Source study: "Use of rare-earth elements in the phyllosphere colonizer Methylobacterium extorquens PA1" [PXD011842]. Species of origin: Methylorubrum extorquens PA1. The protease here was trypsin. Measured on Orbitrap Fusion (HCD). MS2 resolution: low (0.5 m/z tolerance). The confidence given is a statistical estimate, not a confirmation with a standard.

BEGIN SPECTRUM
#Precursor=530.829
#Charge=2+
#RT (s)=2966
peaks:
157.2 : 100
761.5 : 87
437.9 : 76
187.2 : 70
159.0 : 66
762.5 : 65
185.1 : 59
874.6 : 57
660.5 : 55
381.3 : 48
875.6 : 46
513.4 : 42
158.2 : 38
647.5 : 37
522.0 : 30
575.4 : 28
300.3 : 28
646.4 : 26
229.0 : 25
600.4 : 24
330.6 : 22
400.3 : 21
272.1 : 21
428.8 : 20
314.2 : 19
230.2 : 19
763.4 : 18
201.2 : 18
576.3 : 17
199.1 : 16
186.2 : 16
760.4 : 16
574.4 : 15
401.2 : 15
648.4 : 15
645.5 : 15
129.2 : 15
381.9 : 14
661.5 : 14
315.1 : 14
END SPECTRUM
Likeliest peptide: SVLTFLKPR, near certain, 99%
Monoisotopic mass: 1059.6441 Da
Backbone bonds with an ion: 5 of 8
Protein: Cell division topological specificity factor (minE, A9W265)
Protein positions: 2-10
Protein's organism: Methylorubrum extorquens
Peak labels:
- y1-H2O, 157.2
- y6, 761.5
- y7++, 437.9
- b2, 187.2
- a2, 159.0
- y7, 874.6
- y5, 660.5
- y6++, 381.3
- y4, 513.4
- precursor-H2O++, 522.0
- b3, 300.3
- y3, 400.3
- y2 or a3, 272.1
- y7-H2O++, 428.8